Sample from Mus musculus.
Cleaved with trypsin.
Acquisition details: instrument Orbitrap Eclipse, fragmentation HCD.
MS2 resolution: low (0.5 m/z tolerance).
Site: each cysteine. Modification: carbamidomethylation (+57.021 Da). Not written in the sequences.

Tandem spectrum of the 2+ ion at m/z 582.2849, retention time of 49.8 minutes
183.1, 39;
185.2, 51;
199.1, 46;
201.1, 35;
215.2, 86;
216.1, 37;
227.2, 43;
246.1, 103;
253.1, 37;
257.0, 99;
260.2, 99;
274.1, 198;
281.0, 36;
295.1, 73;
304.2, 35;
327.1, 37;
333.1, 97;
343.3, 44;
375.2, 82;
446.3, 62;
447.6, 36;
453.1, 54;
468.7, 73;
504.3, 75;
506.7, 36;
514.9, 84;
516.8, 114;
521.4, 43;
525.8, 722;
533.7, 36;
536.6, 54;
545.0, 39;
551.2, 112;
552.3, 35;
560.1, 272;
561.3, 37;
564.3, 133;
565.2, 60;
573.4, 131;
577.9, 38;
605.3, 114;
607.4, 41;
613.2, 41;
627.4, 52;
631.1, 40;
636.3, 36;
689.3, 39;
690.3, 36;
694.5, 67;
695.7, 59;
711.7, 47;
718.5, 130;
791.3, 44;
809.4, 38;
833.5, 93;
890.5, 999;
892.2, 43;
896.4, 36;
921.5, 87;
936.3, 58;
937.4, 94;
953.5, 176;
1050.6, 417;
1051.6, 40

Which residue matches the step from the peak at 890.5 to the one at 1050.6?
Observed 160.1, residue mass 160.0, matched to cysteine (C) with carbamidomethylation.

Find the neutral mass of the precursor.
1162.555 Da. Working: subtract the proton mass 1.00728 from the m/z, then multiply by 2.

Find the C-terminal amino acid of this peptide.
K (lysine).

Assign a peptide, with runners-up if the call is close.
LCGDLTEDLK
Conf.: firm
Other contenders: none found

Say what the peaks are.
890.5 y8; 525.8 y9^2+; 1050.6 y9; 274.1 b2; 573.4 parent-H2O^2+; 718.5 y6; 516.8 y9-H2O^2+; 605.3 y5; 246.1 a2; 260.2 y2; 833.5 y7; 375.2 y3; 504.3 y4; 446.3 b4; 1051.6 y9 isotope